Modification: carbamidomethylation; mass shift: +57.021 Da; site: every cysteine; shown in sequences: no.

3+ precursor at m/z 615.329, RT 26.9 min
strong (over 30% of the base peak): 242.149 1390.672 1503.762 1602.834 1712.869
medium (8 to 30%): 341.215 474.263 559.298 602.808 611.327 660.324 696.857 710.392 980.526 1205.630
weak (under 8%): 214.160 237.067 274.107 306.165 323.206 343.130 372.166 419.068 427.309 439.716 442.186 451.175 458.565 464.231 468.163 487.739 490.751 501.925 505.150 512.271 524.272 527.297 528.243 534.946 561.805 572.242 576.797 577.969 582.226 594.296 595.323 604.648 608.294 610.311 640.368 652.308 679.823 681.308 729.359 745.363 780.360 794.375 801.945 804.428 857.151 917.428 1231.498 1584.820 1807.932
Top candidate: LQVIADSHGNVVHLGER
Confidence in the match: 0.99
Modifications: none
Backbone bonds with an ion: 10 of 16
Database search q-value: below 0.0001
Protein match: Biotin carboxylase (CCNA_01961, A0A0H3CAS3)
Specificity: one end was not made by the enzyme
Ions assigned:
242.15 b2
306.17 y5++
323.21 b3-H2O
341.22 b3
474.26 y4
501.93 y14+++
534.95 y15+++
559.30 y10++
594.30 y5-NH3
602.81 y11++
611.33 y5
640.37 b6
660.32 y12++
710.39 y6
980.53 y9
1390.67 y13
1503.76 y14
1584.82 y15-H2O
1602.83 y15
1712.87 y16-H2O

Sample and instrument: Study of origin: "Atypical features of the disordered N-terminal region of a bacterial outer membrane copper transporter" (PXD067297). Taxon: Caulobacter vibrioides NA1000. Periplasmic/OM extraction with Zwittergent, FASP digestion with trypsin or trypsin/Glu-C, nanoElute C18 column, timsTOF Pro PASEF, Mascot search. Recorded for this sample: strain: NA1000; medium: PYE. The peptides come from proteins digested with trypsin. Mass spectrometer used: timsTOF Pro.